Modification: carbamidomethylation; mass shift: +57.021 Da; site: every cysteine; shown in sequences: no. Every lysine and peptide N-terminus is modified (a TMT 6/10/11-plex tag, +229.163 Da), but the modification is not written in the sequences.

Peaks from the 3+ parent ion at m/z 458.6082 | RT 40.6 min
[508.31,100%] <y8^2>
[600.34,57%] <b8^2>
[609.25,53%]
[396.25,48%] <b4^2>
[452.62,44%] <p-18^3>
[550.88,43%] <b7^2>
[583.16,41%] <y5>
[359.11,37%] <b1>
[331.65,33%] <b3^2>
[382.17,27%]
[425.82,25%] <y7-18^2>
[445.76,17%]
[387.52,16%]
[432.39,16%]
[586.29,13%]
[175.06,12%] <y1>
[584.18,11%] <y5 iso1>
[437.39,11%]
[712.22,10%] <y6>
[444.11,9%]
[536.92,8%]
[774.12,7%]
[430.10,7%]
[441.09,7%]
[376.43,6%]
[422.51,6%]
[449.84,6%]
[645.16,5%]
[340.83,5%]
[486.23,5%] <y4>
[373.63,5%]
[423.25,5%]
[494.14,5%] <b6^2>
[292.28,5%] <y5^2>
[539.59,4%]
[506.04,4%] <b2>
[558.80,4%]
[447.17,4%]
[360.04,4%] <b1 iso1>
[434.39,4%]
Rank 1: EFREPVLVR
Match confidence: 99%
Chemical formula: C60[13C]4H105N16[15N]O16
Monoisotopic mass: 1372.8030 Da
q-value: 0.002
Observed mass: 1372.803 Da
Stretches of unproven order: none

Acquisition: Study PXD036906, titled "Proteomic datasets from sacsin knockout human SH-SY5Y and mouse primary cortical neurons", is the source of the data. organism=Mus musculus. Proteolysis: trypsin. The peptide ions were fragmented by CID. Fragment masses are of low resolution, good to about 0.5 m/z.